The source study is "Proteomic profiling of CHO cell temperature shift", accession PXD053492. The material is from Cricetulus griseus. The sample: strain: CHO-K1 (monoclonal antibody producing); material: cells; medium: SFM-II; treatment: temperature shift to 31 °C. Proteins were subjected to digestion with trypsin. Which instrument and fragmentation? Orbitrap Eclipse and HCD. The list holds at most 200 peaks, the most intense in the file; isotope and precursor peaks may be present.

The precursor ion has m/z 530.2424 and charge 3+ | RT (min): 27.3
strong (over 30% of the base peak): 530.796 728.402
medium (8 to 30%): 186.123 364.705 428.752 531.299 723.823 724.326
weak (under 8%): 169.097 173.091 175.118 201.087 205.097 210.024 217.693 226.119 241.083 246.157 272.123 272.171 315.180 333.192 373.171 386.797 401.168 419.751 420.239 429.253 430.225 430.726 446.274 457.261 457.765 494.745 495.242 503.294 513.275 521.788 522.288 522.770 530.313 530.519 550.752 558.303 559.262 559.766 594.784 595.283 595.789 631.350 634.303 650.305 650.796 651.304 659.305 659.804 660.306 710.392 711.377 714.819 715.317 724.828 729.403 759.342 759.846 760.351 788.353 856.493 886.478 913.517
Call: AAEEAEEAREQAER (very strong)
Mods: none; Formula: C62H101N21O28; Theoretical neutral mass: 1587.7125 Da; Error: -4.5 ppm; Share of listed intensity explained: 21%; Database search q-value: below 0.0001; Observed mass: 1587.705 Da
Fragment assignments: 175.118 is y1, 272.123 is b3, 373.171 is a4, 401.168 is b4, 430.225 is y7++, 430.726 is y7++ M+1, 494.745 is y8++, 495.242 is y8++ M+1, 550.752 is y9-NH3++, 559.262 is y9++, 559.766 is y9++ M+1, 594.784 is y10++, 595.283 is y10++ M+1, 595.789 is y10++ M+2, 650.305 is y11-H2O++, 650.796 is y11-NH3++, 651.304 is y11-NH3++ M+1, 659.305 is y11++, 659.804 is y11++ M+1, 660.306 is y11++ M+2, 714.819 is y12-H2O++, 715.317 is y12-NH3++, 723.823 is y12++, 724.326 is y12++ M+1, 724.828 is y12++ M+2, 759.342 is y13++, 759.846 is y13++ M+1, 760.351 is y13++ M+2